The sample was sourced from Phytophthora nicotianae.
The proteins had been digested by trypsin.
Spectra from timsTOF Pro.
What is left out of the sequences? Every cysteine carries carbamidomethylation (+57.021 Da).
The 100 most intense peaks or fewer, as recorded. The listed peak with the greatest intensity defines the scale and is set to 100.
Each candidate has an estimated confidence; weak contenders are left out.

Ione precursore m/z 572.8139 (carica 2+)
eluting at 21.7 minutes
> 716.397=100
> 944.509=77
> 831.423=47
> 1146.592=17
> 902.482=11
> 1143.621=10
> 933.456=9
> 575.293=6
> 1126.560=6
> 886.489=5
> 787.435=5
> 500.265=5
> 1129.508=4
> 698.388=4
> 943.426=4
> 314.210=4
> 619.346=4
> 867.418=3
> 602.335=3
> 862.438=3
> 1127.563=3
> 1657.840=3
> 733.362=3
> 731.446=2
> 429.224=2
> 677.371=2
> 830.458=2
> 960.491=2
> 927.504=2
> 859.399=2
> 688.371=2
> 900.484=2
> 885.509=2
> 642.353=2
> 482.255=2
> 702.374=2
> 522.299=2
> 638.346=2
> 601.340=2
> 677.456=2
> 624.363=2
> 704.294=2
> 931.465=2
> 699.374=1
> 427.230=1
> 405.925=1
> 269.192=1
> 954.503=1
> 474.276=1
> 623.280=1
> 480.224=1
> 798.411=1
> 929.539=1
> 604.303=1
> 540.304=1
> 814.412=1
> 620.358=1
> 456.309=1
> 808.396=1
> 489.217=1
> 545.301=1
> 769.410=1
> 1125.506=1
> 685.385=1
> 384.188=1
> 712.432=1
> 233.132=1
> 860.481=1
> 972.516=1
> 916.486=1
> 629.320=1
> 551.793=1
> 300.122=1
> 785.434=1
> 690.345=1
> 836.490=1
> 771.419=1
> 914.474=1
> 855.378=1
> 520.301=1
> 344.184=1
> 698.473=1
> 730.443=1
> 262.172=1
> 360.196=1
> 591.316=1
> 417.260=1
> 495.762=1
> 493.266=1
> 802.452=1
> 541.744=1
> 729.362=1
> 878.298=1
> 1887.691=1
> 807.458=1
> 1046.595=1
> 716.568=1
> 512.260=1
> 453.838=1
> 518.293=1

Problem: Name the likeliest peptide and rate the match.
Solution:
  TVLDPTLETR: 0.98

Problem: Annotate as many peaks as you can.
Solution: {"314.210": "b3", "344.184": "int(TLE)", "518.293": "y4", "522.299": "y9^2", "601.340": "y5-H2O", "619.346": "y5", "698.388": "y6-H2O", "699.374": "y6-NH3", "716.397": "y6", "831.423": "y7", "944.509": "y8"}

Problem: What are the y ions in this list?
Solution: y4, y5, y6, y7, y8 and y9.

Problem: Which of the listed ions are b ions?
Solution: b3.

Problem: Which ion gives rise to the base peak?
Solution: The peak at m/z 716.397 belongs to y6, i.e. the last 6 residues (PTLETR), charge 1+.